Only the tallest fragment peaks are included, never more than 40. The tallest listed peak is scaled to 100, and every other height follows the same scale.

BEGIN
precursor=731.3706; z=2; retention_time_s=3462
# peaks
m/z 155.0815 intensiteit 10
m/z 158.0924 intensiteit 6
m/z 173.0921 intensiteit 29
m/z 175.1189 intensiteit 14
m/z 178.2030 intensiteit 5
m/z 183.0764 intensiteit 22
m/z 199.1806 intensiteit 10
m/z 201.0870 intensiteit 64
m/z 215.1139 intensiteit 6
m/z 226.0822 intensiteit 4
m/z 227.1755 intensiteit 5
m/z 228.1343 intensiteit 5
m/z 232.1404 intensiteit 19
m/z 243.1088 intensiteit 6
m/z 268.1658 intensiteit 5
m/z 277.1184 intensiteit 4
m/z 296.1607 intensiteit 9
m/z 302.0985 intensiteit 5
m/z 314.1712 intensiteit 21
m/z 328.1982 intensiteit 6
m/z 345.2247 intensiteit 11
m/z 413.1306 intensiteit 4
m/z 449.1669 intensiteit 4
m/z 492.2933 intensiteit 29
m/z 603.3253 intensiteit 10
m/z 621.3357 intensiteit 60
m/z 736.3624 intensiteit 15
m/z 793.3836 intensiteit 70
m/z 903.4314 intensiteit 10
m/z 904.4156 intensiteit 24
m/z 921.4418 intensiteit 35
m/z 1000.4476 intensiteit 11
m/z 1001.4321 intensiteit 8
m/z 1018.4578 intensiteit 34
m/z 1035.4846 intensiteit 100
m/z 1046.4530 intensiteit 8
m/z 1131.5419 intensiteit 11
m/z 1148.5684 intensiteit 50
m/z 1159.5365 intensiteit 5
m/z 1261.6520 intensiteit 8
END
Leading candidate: EALLNQGDEFLGR, 99%
PTMs: none | Molecular formula: C63H100N18O22 | Error: +0.5 ppm | Bonds covered: 11 of 12 | Protein: Cytochrome P450 2C44 (Cyp2c23, E9Q5K4) | Species: Mus musculus | Stretches of unproven order: E1-A2
Peak annotations:
  175.1189 y1
  232.1404 y2
  345.2247 y3
  492.2933 y4
  621.3357 y5
  736.3624 y6
  793.3836 y7
  921.4418 y8
  1035.4846 y9
  1148.5684 y10
  1261.6520 y11
  201.0870 b2
  314.1712 b3
  158.0924 y1-NH3
  215.1139 y2-NH3
  328.1982 y3-NH3
  603.3253 y5-H2O
  903.4314 y8-H2O
  904.4156 y8-NH3
  1018.4578 y9-NH3
  1131.5419 y10-NH3
  183.0764 b2-H2O
  296.1607 b3-H2O
  173.0921 a2
  199.1806 int(LL-CO)
  227.1755 int(LL)
  228.1343 int(LN)
  243.1088 int(NQ)
  277.1184 int(EF)
  302.0985 int(GDE)
  449.1669 int(GDEF)

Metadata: Taxon: Mus musculus. Conditions of this sample: run type: fraction series; material: liver; genotype: Hlcs floxed; time: 24 h fasted; tmt mix: eGFP-injected control and iCre-injected Hlcs liver knockout; fraction: 13. Protein cleavage by trypsin. For these measurements the instrument was Orbitrap Fusion Lumos and fragmentation was done by HCD.